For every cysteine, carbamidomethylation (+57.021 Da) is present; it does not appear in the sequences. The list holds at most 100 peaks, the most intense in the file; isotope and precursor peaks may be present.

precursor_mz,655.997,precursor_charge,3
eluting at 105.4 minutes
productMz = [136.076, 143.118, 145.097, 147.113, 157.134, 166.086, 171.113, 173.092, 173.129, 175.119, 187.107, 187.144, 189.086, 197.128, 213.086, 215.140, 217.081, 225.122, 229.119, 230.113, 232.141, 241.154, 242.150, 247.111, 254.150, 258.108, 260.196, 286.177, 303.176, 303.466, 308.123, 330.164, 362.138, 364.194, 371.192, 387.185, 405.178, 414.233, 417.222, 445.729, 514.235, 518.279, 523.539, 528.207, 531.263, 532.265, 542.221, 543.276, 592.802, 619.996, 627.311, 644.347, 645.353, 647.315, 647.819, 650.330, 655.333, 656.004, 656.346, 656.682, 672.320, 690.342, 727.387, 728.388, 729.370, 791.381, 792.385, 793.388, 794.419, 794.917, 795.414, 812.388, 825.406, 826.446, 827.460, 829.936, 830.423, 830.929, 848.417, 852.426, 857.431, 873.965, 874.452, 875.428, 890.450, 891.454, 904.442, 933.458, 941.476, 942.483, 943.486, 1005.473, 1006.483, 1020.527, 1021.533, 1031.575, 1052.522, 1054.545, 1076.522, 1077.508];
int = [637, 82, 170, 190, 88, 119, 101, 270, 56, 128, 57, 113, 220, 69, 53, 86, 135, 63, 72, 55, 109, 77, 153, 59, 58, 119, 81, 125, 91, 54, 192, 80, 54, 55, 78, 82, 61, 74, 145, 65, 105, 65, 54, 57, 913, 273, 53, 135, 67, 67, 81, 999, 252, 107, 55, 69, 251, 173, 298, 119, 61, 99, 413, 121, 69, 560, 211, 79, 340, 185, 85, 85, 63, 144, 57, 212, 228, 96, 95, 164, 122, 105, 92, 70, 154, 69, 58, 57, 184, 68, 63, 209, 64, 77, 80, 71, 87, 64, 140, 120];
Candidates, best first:
1) TAIQEFGTLDVM(+15.99)INNAGR (confidence 0.99)
Chemical formula: C83H136N24O29S
Calculated monoisotopic mass: 1964.9626 Da
Matched intensity: 49%
Taxon: Bacillus atrophaeus
Ions assigned: 175.119 y1 | 232.141 y2 | 303.176 y3 | 417.222 y4 | 531.263 y5 | 644.347 y6 | 791.381 y7 | 890.450 y8 | 445.729 y8^2 | 1005.473 y9 | 173.092 b2 | 286.177 b3 | 414.233 b4 | 543.276 b5 | 690.342 b6 | 848.417 b8 | 1076.522 b10 | 514.235 y5-NH3 | 727.387 y7-CH4SO | 826.446 y8-CH4SO | 941.476 y9-CH4SO | 145.097 a2 | 330.164 int. TLD | 362.138 int. DVM(+15.99) | 371.192 int. IQE | 387.185 int. GTLD | 405.178 int. QEF | 532.265 y5 iso1 | 645.353 y6 iso1 | 728.388 y7-CH4SO iso1 | 792.385 y7 iso1 | 793.388 y7 iso2 | 891.454 y8 iso1 | 942.483 y9-CH4SO iso1 | 943.486 y9-CH4SO iso2 | 1006.483 y9 iso1

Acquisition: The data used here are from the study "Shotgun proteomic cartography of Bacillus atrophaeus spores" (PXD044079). The biological source of the sample is Bacillus atrophaeus ATCC 9372. Proteins were cut into peptides with trypsin. The spectra were recorded on Q Exactive HF.